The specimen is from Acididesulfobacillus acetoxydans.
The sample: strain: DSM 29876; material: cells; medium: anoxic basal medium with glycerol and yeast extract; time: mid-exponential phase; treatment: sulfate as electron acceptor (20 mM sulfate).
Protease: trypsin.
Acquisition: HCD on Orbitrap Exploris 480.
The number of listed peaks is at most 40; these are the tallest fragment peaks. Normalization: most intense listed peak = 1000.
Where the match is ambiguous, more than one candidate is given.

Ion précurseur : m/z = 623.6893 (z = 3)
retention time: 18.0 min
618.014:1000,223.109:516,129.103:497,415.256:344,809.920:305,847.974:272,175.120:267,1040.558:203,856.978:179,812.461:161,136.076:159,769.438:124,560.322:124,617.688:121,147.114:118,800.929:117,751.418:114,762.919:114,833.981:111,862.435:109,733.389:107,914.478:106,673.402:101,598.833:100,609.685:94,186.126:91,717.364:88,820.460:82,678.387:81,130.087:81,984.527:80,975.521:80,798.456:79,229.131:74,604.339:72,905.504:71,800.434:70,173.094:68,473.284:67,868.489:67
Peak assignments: 175.120 is y1; 473.284 is y5; 560.322 is y6; 673.402 is y7; 415.256 is y8 2+; 800.434 is y16 2+; 856.978 is y17 2+; 769.438 is b7; 1040.558 is b10; 598.833 is b11 2+; 762.919 is b15 2+; 812.461 is b16 2+; 847.974 is b17 2+; 229.131 is y2-NH3; 984.527 is y10-NH3; 751.418 is b7-H2O; 617.688 is precursor-H2O 3+; 618.014 is precursor-NH3 3+; 800.929 is y16 2+ isotope
Candidate peptides:
  RLNGQSLVGDRLSGAVAR	almost certain, 99%
Calculated monoisotopic mass: 1868.0340 Da; Precursor mass error: +6.4 ppm; Explained intensity: 55%; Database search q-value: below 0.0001; Protein match: L-serine dehydratase (DEACI_0848, A0A8S0VY86); Protein positions: 78-95; Species: Acididesulfobacillus acetoxydans; Order not shown by the fragments: N3-L7, V8-D10, G14-A15